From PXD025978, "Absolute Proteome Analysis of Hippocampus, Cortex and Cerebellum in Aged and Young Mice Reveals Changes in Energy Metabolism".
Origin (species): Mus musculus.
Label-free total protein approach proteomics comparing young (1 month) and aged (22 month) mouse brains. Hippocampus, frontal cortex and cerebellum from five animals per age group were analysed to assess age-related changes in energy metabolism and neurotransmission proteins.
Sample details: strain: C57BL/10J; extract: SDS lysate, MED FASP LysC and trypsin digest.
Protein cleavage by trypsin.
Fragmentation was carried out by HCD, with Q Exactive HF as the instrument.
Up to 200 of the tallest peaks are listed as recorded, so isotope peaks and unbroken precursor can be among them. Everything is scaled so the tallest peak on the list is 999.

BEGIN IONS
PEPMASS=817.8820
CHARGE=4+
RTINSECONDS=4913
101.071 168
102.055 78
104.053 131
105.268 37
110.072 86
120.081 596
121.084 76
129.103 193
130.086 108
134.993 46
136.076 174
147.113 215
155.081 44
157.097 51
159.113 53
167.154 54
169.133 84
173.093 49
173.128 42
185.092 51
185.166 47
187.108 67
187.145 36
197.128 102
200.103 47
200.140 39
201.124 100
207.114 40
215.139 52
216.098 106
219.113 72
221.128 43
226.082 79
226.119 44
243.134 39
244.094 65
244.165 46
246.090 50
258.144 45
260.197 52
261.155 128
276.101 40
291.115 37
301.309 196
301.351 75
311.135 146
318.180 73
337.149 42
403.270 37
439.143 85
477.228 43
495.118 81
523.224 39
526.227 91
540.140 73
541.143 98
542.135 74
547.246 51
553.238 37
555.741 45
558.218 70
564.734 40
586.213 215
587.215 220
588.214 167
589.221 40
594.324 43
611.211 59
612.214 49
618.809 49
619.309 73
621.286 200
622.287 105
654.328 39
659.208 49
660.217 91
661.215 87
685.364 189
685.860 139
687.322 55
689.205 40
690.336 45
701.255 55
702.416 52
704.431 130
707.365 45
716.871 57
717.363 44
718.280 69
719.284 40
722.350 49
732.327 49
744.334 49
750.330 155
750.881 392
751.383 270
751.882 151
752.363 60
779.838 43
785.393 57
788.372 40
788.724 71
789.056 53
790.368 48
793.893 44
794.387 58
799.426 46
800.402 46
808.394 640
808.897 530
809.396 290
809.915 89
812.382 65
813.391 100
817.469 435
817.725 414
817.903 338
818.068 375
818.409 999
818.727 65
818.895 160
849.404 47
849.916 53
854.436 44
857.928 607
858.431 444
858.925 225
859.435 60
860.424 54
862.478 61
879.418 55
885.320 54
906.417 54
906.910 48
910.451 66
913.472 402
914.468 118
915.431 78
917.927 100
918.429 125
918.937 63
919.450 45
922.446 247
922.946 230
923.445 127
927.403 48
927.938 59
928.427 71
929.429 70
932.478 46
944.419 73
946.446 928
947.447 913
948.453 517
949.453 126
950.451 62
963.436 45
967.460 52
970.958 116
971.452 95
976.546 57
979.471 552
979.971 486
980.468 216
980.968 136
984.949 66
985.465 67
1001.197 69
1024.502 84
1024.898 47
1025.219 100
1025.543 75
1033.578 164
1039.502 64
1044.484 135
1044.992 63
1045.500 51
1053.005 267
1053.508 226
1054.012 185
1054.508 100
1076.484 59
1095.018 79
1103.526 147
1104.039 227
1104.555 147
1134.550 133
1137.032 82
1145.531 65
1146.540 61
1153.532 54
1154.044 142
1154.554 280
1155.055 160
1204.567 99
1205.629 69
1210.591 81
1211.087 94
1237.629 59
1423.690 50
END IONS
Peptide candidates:
  EAQNTCAMLTTFNEVDMSNIQEMRARHK - 90%
Molecular formula: C133H218N42O46S4
Calculated monoisotopic mass: 3267.4893 Da
Precursor error: +2.9 ppm
Share of listed intensity explained: 40%
Cleavages seen: 12 of 27
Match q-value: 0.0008
Peak annotations: immonium Q at 101.071 | a1 at 102.055 | immonium M at 104.053 | immonium H at 110.072 | immonium F at 120.081 | immonium F M+1 at 121.084 | y1-H2O at 129.103 | y1-NH3 at 130.086 | y1 at 147.113 | a2 at 173.093 | internal TCA at 276.101 | b3-H2O at 311.135 | b5-H2O at 526.227 | y11^2 at 685.364 | y11^2 M+1 at 685.860 | b7-NH3 at 701.255 | b7 at 718.280 | b7 M+1 at 719.284 | y12^2 at 750.881 | y12^2 M+1 at 751.383 | y12^2 M+2 at 751.882 | y13^2 at 808.394 | y13^2 M+1 at 808.897 | y13^2 M+2 at 809.396 | y14-NH3^2 at 849.404 | y14^2 at 857.928 | y14^2 M+1 at 858.431 | y14^2 M+2 at 858.925 | y15^2 at 922.446 | y15^2 M+1 at 922.946 | y15^2 M+2 at 923.445 | y16-NH3^2 at 970.958 | y16-NH3^2 M+1 at 971.452 | y16^2 at 979.471 | y16^2 M+1 at 979.971 | y16^2 M+2 at 980.468 | y16^2 M+3 at 980.968 | y17-NH3^2 at 1044.484 | y17-NH3^2 M+1 at 1044.992 | y17-NH3^2 M+2 at 1045.500 | y17^2 at 1053.005 | y17^2 M+1 at 1053.508 | y17^2 M+2 at 1054.012 | y17^2 M+3 at 1054.508 | y18-NH3^2 at 1095.018 | y18^2 at 1103.526 | y19-NH3^2 at 1145.531 | y19^2 at 1154.044 | y19^2 M+1 at 1154.554 | y19^2 M+2 at 1155.055 | y20^2 at 1210.591 | y20^2 M+1 at 1211.087